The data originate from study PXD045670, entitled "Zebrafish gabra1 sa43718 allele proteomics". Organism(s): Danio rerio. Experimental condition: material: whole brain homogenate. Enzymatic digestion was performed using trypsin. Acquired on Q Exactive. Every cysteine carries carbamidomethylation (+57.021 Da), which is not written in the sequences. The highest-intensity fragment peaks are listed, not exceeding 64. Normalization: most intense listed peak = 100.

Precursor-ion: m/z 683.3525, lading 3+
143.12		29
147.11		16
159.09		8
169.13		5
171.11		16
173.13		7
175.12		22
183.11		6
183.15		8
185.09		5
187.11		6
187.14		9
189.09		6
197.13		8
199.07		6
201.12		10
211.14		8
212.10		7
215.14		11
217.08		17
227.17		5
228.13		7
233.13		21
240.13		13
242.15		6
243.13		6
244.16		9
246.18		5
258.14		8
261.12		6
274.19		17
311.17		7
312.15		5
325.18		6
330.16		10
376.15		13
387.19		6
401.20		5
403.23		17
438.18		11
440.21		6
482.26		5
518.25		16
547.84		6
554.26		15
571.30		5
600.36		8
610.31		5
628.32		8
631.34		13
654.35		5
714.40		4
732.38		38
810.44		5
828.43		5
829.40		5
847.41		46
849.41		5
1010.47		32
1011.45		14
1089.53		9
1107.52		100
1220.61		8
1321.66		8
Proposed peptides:
1. AVSELAGVTLPYDTLDEVR (fairly high)
Monoisotopic mass: 2047.0474 Da
Precursor error: -5.7 ppm
Share of listed intensity explained: 79%
Bonds covered: 16 of 18
Measured neutral mass: 2047.036 Da
Fragment matches: 175.12 is y1, 274.19 is y2, 403.23 is y3, 518.25 is y4, 631.34 is y5, 732.38 is y6, 847.41 is y7, 1010.47 is y8, 1107.52 is y9, 1220.61 is y10, 1321.66 is y11, 171.11 is b2, 258.14 is b3, 387.19 is b4, 571.30 is b6, 628.32 is b7, 828.43 is b9, 829.40 is y7-H2O, 240.13 is b3-H2O, 482.26 is b5-H2O, 610.31 is b7-H2O, 143.12 is a2, 173.13 is VT-CO internal, 183.11 is VT-H2O internal, 183.15 is LP-CO internal, 187.11 is VS internal, 187.14 is TL-CO internal, 189.09 is SE-CO internal, 197.13 is TL-H2O internal, 199.07 is SE-H2O internal, 201.12 is VT internal, 211.14 is LP internal, 215.14 is TL internal, 217.08 is SE internal, 228.13 is AGV internal, 233.13 is PY-CO internal, 242.15 is LAG internal, 243.13 is EL internal, 261.12 is PY internal, 312.15 is SEL-H2O internal, 330.16 is SEL internal, 376.15 is PYD internal, 401.20 is SELA internal